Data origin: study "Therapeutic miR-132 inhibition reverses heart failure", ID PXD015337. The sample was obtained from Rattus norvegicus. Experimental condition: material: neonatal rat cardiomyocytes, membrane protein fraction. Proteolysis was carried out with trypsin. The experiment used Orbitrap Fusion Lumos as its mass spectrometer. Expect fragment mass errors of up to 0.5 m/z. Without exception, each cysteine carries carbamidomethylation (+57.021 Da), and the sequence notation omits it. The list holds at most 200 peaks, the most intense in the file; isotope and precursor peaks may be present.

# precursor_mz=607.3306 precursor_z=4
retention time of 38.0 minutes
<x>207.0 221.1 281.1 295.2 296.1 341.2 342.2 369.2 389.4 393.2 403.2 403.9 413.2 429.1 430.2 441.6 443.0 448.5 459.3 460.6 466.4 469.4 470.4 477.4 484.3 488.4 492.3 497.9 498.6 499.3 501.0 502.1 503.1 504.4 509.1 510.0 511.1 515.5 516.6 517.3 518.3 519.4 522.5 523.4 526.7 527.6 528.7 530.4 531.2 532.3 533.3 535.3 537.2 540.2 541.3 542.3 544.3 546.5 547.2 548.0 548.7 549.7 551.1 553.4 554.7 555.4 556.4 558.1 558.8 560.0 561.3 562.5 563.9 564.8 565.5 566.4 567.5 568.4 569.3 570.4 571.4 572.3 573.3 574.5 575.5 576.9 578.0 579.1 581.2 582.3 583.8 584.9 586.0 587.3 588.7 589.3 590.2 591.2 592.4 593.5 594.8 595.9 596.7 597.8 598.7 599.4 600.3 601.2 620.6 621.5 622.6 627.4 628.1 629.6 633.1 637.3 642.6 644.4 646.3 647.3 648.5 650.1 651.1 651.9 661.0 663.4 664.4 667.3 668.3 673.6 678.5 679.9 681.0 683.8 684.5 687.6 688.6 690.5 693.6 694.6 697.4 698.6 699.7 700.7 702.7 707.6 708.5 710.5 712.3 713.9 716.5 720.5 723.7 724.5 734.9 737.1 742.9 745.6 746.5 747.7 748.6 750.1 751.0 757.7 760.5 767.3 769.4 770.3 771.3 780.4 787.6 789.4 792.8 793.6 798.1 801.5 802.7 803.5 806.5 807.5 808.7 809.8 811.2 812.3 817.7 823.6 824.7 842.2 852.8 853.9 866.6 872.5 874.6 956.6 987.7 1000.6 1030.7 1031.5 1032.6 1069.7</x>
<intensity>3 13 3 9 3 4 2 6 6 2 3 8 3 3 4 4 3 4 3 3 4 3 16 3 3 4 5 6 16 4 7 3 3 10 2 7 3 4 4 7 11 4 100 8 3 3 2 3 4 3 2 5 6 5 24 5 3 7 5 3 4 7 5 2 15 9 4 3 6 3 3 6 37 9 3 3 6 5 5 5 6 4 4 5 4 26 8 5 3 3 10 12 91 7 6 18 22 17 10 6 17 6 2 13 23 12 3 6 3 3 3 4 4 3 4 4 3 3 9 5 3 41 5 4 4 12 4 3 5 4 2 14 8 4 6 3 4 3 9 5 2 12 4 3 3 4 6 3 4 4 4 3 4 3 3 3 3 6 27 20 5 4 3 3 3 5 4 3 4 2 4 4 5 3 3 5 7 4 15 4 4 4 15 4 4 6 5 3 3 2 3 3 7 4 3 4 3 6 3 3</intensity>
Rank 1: KLVKEIIAVSCGPPQCQETIR (confidence 0.99)
Mods: only the fixed ones; Matched intensity: 11%; Backbone bonds with an ion: 6 of 20; Protein: Electron transfer flavoprotein subunit beta (Etfb, Q68FU3); Residues: 56-76; Organism: Rattus norvegicus; Observed mass: 2425.293 Da
Fragment assignments: 403.9 -> y6^2+ or b7-18^2+ | 469.4 -> b4 | 518.3 -> y4 | 519.4 -> y4 isotope | 541.3 -> b10^2+ or b15^3+ | 646.3 -> y5 | 647.3 -> y5 isotope | 650.1 -> b12^2+ | 698.6 -> b13^2+ | 806.5 -> y6 | 811.2 -> b15^2+ | 1031.5 -> y8 | 1032.6 -> y8 isotope